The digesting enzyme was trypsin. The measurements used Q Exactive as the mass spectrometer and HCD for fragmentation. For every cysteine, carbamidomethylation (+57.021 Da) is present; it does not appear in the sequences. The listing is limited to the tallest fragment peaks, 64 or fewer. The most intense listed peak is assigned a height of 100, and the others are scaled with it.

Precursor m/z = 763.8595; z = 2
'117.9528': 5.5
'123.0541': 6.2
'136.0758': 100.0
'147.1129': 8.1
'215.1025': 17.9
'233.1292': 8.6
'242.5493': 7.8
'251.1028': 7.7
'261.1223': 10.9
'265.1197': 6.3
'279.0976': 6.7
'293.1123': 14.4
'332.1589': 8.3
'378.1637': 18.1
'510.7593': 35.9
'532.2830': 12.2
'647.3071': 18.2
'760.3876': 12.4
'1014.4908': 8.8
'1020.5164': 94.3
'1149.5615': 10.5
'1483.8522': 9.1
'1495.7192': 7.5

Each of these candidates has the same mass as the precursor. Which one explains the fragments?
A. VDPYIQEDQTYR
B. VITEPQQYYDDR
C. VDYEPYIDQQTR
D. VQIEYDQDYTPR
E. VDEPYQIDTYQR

C: VDYEPYIDQQTR.

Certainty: near certain
Fragment matches:
- 136.0758: imm Y
- 215.1025: b2+
- 233.1292: internal PY-CO
- 251.1028: internal DY-CO
- 261.1223: internal PY
- 265.1197: internal YE-CO
- 279.0976: internal DY
- 293.1123: internal YE
- 378.1637: b3+
- 510.7593: y8++
- 532.2830: y4+
- 647.3071: y5+
- 760.3876: y6+
- 1020.5164: y8+
- 1149.5615: y9+